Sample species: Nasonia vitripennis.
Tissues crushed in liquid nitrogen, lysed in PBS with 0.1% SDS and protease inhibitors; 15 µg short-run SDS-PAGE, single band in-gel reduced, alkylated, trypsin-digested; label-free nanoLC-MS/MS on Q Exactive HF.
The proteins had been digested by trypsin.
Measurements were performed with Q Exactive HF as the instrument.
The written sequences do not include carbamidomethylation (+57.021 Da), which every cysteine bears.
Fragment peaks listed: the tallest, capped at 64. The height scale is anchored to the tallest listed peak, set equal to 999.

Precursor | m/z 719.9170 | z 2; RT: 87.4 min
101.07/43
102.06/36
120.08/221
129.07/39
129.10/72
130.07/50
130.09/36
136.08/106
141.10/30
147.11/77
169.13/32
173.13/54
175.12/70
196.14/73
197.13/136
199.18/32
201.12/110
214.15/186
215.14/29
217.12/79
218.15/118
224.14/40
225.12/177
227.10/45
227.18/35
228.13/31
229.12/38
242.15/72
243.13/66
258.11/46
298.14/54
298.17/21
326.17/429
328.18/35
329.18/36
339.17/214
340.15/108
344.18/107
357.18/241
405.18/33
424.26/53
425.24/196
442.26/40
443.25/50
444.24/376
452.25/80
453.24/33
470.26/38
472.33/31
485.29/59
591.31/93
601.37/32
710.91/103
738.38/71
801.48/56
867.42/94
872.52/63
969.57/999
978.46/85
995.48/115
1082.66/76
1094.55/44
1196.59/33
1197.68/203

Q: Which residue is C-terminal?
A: It is arginine (R).

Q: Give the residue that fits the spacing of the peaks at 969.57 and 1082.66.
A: The peaks are 113.09 apart, matching leucine or isoleucine (L/I) with residue mass 113.08.

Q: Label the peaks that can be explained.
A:
175.12	y1+ +R
472.33	y4+ +ALL
601.37	y5+ +E
801.48	y7+ +TV
872.52	y8+ +A
969.57	y9+ +P
485.29	y9++
1082.66	y10+ +I
1197.68	y11+ +D
242.15	b2+ +QI
357.18	b3+ +D
470.26	b4+ +I
224.14	b2-H2O+
225.12	b2-NH3+
339.17	b3-H2O+
340.15	b3-NH3+
452.25	b4-H2O+
453.24	b4-NH3+
101.07	a1+
214.15	a2+
329.18	a3+
442.26	a4+
710.91	prec-H2O++
173.13	internal TV-CO
199.18	internal LL-CO
201.12	internal TV
227.18	internal LL
229.12	internal ID
326.17	internal DIP
102.06	imm E

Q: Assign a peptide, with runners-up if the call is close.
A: QIDIPATVEALLR (0.99)

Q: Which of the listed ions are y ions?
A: y1, y4, y5, y7, y8, y9, y10 and y11.

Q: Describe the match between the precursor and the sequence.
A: Computed m/z 719.9168, giving +0.2 ppm error.

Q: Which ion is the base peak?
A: m/z 969.57 = y9+; the last 9 residues (PATVEALLR), charge 1+.